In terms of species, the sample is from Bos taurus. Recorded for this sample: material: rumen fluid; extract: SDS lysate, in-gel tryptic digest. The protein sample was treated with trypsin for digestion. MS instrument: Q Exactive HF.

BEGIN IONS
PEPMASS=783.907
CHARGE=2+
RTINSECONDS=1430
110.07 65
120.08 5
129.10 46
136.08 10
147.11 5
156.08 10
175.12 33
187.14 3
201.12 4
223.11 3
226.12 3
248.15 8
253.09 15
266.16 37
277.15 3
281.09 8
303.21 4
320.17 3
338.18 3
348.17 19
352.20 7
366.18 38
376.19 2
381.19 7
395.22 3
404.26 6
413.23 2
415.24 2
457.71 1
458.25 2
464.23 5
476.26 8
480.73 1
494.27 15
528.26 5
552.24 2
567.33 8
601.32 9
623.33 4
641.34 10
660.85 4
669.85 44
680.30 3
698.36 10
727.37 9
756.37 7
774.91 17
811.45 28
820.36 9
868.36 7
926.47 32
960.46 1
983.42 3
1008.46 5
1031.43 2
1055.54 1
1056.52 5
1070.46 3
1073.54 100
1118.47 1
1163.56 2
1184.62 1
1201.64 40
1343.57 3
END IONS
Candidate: LDHKFDLM(ox)YAK(me)R
Estimated confidence: doubtful
Other contenders: IDHKFDLM(ox)YAK(me)R [doubtful]
Mass alone cannot separate the I and L versions.
Observed mass: 1565.799 Da
Annotated peaks, assuming the first: y8 = 1073.54, imm(H) = 110.07, y10(2+) = 669.85, y9 = 1201.64, b3 = 366.18, int(HK) = 266.16, y1 = 175.12, y7 = 926.47, y6 = 811.45, b3-H2O = 348.17, p-H2O(2+) = 774.91, b4 = 494.27, int(DH) = 253.09, imm(Y) = 136.08, b5 = 641.34, y5 = 698.36, y11(2+) = 727.37, y9(2+) = 601.32, b4-H2O = 476.26, int(DHK) = 381.19, b6 = 756.37, y8-NH3 = 1056.52, int(DHKF) = 528.26, imm(F) = 120.08, b5-H2O = 623.33, y10-H2O(2+) = 660.85, a2 = 201.12, a3 = 338.18, int(FDL) = 376.19, int(HKF) = 413.23, y9-NH3 = 1184.62, y8-H2O = 1055.54